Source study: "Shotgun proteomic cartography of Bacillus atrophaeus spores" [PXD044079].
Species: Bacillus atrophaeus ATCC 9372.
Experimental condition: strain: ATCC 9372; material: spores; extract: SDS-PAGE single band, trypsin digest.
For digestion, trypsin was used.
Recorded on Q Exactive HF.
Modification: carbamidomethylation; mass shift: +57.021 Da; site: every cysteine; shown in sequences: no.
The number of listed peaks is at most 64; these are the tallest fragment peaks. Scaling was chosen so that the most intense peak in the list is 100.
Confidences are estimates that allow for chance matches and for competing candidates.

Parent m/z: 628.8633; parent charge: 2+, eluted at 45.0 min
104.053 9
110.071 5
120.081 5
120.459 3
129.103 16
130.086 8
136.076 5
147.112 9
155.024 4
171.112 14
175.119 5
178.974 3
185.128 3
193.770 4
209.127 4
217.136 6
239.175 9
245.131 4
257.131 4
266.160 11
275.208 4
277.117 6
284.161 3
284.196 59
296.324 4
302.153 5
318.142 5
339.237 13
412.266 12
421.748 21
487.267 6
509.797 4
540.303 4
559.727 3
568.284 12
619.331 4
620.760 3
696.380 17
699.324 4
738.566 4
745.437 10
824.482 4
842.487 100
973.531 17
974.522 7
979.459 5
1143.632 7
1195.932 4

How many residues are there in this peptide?
Residues: 11.

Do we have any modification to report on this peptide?
Modifications to report: none.

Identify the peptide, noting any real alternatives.
IGIMPGYIHKK
Match probability: 0.99

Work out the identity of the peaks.
104.053 (imm. M), 110.071 (imm. H), 129.103 (y1-H2O), 130.086 (y1-NH3), 136.076 (imm. Y), 147.112 (y1), 171.112 (b2), 217.136 (int. IM-CO), 245.131 (int. IM), 266.160 (int. HK), 275.208 (y2), 284.196 (b3), 302.153 (int. GIM), 318.142 (int. PGY), 412.266 (y3), 421.748 (y7++), 487.267 (y8++), 568.284 (int. PGYIH), 696.380 (int. PGYIHK), 745.437 (y6), 842.487 (y7), 973.531 (y8), 1143.632 (y10)

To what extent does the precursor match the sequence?
Theory gives m/z 628.8628; the error is then +0.8 ppm.